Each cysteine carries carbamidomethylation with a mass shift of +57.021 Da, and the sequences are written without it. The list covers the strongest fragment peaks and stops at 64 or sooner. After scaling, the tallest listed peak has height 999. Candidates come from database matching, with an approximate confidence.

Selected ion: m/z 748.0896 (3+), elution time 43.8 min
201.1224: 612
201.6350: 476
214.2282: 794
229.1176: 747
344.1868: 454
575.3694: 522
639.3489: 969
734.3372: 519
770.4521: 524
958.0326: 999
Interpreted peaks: 639.3489: y10²⁺ | 958.0326: y16²⁺ | 229.1176: b2 | 201.1224: a2
Potential peptides:
1. DLVPILAKDPHKQEEIIQR (prob. 60%)
Neutral mass: 2241.247 Da

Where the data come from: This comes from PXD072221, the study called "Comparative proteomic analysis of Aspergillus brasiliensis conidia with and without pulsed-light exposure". Material from Aspergillus brasiliensis CBS 101740 was analysed. Sample conditions: strain: CBS 101740; material: conidia; treatment: pulsed light; dose: 1.24 J/cm2. Protein cleavage by trypsin. Recorded on Q Exactive HF.